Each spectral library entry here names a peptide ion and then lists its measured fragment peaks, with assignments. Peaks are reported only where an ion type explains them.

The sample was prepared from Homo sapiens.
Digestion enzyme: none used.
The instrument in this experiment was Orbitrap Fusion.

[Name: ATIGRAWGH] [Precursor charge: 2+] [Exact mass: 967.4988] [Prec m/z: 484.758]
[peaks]
(110.071, 100.0) <imm(H)>, (145.097, 14.2) <a2>
(155.081, 9.7) <b2-H2O>, (173.092, 30.1) <b2>
(195.088, 10.9) <y2-H2O>, (213.098, 23.2) <y2>
(499.299, 9.0) <b5>, (666.311, 8.9) <y6-NH3>
(683.338, 64.1) <y6>, (728.417, 17.7) <a7>
(756.416, 9.2) <b7>, (785.442, 23.0) <a8>
(796.422, 59.0) <y7>, (813.437, 36.3) <b8>
(897.474, 23.2) <y8>
Match confidence: almost certain, 99%

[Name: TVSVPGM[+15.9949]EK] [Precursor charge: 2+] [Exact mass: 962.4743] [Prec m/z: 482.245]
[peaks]
(147.113, 3.1) <y1>, (155.081, 3.6) <PG internal>
(173.129, 91.5) <a2>, (201.123, 18.7) <b2>
(258.145, 3.0) <y2-H2O>, (270.145, 17.9) <b3-H2O>
(276.156, 3.5) <y2>, (288.155, 6.5) <b3>
(302.117, 7.1) <PGM[+15.9949] internal>, (359.193, 4.2) <y3-CH4SO>
(416.214, 7.2) <y4-CH4SO>, (423.191, 3.9) <y3>
(431.160, 11.3) <PGM[+15.9949]E internal>, (480.212, 6.8) <y4>
(513.267, 100.0) <y5-CH4SO>, (559.257, 4.8) <y5-H2O>
(577.265, 99.9) <y5>, (676.334, 4.0) <y6>
(699.367, 16.7) <y7-CH4SO>, (763.367, 20.4) <y7>
Match confidence: almost certain, 99%

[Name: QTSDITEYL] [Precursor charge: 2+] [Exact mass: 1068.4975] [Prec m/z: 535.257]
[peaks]
(102.055, 7.0) <imm(E)>, (132.102, 18.5) <y1>
(136.076, 100.0) <imm(Y)>, (212.104, 4.6) <b2-H2O>
(213.088, 5.3) <b2-NH3>, (231.098, 5.6) <TE internal>
(295.166, 17.5) <y2>, (304.115, 3.7) <TSD internal>
(414.162, 21.0) <b4-H2O>, (415.146, 13.6) <b4-NH3>
(432.173, 12.9) <b4>, (527.248, 5.3) <b5-H2O>
(545.260, 5.9) <b5>, (628.297, 9.1) <b6-H2O>
(629.282, 6.4) <b6-NH3>, (757.335, 10.1) <b7-H2O>
(775.350, 2.5) <b7>
Match confidence: almost certain, 99%

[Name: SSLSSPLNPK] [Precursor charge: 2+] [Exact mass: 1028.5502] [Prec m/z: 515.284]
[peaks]
(129.102, 10.6) <y1-H2O>, (147.076, 18.0) <a2>
(147.113, 7.1) <y1>, (157.061, 5.6) <b2-H2O>
(173.129, 15.3) <SL-CO internal>, (175.072, 17.2) <b2>
(183.113, 4.2) <SL-H2O internal>, (183.149, 5.5) <PL-CO internal>
(201.124, 8.6) <SL internal>, (211.144, 9.3) <PL internal>
(226.155, 6.7) <y2-H2O>, (244.166, 36.2) <y2>
(270.145, 22.1) <b3-H2O>, (280.166, 3.7) <SPL-H2O internal>
(284.676, 5.3) <y5++>, (288.156, 3.9) <b3>
(298.177, 3.8) <SPL internal>, (325.187, 38.4) <PLN internal>
(341.182, 16.3) <y3-NH3>, (358.209, 22.6) <y3>
(385.208, 5.0) <LSSP internal>, (412.220, 12.1) <SPLN internal>
(471.293, 7.0) <y4>, (551.319, 8.6) <y5-NH3>
(568.346, 65.5) <y5>, (637.367, 3.9) <y6-H2O>
(655.378, 40.2) <y6>, (724.400, 4.9) <y7-H2O>
(742.410, 100.0) <y7>, (855.494, 22.7) <y8>
Match confidence: almost certain, 99%